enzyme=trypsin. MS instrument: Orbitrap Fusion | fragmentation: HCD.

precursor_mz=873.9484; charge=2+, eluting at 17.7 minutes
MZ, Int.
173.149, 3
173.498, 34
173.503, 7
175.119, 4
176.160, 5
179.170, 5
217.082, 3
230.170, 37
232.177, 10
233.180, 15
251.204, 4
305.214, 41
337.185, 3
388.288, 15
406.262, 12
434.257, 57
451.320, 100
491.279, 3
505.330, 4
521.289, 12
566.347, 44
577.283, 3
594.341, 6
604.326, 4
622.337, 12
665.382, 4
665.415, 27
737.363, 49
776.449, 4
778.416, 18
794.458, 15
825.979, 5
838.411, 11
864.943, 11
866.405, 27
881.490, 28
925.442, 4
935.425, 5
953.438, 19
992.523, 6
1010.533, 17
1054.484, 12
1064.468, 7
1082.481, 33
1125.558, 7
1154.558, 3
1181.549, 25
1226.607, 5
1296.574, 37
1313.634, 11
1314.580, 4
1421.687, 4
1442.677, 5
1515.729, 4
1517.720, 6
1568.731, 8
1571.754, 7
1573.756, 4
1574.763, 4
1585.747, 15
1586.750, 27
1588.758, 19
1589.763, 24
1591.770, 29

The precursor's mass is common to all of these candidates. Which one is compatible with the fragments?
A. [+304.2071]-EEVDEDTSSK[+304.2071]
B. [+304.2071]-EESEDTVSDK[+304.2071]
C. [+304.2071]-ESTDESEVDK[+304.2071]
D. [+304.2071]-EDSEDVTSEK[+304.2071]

Choice C ([+304.2071]-ESTDESEVDK[+304.2071]).

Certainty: secure
Identified fragments:
- 217.08: internal-TD
- 305.21: intact tag
- 406.26: a1
- 434.26: b1
- 451.32: y1
- 521.29: b2
- 566.35: y2
- 594.34: a3
- 604.33: b3-18
- 622.34: b3
- 665.42: y3
- 737.36: b4
- 776.45: y4-18
- 794.46: y4
- 838.41: a5
- 864.94: precursor-18^2+
- 866.41: b5
- 881.49: y5
- 925.44: a6
- 935.43: b6-18
- 953.44: b6
- 992.52: y6-18
- 1010.53: y6
- 1054.48: a7
- 1064.47: b7-18
- 1082.48: b7
- 1125.56: y7
- 1181.55: b8
- 1226.61: y8
- 1296.57: b9
- 1313.63: y9